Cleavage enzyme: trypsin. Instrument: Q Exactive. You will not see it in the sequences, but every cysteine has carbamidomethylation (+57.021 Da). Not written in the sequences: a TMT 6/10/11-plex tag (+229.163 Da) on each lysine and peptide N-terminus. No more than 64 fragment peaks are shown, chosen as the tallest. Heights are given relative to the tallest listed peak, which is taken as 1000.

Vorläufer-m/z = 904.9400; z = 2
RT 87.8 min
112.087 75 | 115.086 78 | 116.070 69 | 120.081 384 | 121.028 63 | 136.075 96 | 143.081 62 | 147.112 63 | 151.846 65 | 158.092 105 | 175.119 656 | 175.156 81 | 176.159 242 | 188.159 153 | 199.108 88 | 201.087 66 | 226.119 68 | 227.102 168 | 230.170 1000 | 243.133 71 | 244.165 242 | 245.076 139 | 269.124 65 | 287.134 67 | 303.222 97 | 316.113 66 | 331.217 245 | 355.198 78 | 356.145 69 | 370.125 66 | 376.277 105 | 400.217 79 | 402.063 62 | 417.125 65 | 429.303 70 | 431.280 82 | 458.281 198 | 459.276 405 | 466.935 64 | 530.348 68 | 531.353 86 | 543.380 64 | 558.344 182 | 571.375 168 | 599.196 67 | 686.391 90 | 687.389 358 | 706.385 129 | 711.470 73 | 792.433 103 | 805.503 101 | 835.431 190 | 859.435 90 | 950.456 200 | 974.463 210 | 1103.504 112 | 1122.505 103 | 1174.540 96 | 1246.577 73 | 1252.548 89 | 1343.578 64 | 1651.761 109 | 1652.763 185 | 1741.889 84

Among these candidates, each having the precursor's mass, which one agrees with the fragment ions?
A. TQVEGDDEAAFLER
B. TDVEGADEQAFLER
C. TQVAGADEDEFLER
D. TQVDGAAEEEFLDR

A
b and y ion matches: 13 for A, 3 for B, 5 for C and 4 for D.

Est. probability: 90%
Fragment ions: {"175.119": "y1 +R", "706.385": "y6", "835.431": "y7 +E", "950.456": "y8 +D", "1122.505": "y10 +GD", "331.217": "b1 +T", "459.276": "b2 +Q", "558.344": "b3 +V", "687.389": "b4 +E", "859.435": "b6 +GD", "974.463": "b7 +D", "1103.504": "b8 +E", "1174.540": "b9 +A", "158.092": "y1-NH3", "287.134": "y2-NH3", "400.217": "y3-NH3", "303.222": "a1", "431.280": "a2", "530.348": "a3", "115.086": "internal-AA-CO", "143.081": "internal-AA", "201.087": "internal-EA", "243.133": "internal-LE", "245.076": "internal-DE", "316.113": "internal-DEA", "417.125": "internal-EGDD", "112.087": "imm. R-NH3", "120.081": "imm. F", "230.170": "intact tag"}